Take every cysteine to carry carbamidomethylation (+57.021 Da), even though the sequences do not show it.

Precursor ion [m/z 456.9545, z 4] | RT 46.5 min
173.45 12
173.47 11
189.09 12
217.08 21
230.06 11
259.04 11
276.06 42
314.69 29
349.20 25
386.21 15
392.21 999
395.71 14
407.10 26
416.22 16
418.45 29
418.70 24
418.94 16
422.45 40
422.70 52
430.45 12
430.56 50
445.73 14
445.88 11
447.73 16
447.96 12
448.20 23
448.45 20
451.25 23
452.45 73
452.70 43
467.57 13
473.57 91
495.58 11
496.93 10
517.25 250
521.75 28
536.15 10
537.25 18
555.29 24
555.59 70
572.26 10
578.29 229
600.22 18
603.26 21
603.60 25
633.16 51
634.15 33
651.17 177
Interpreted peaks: 395.71 y7^2+, 349.20 y9^3+, 392.21 y10^3+, 430.56 y11^3+, 473.57 y12^3+, 517.25 y13^3+, 555.59 y14^3+, 276.06 b2, 407.10 b3, 536.15 b4, 651.17 b5, 633.16 b5-H2O, 452.45 precursor-H2O^4+, 452.70 precursor-NH3^4+, 189.09 internal SE-CO, 217.08 internal SE
Peptide candidates:
  CDMEDERVVSSERGR (confidence 99%)
Formula: C69H117N25O29S2; Calculated mass: 1823.7890 Da; Precursor error: -0.1 ppm; Explained intensity: 70%; Protein match: Ras-related protein Rab-3A (Rab3a, P63011); Measured neutral mass: 1823.789 Da; Order taken from the database: R7-V8, V9-R15

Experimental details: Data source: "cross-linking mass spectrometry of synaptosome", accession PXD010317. Species sampled: Mus musculus. The sample: run type: fraction series; strain: C57BL/6; material: hippocampus; extract: synaptosome fraction; treatment: DSSO cross-linking; fraction: SCX fraction 19. The protein sample was treated with trypsin for digestion. Recorded with CID fragmentation (instrument: LTQ Orbitrap Elite).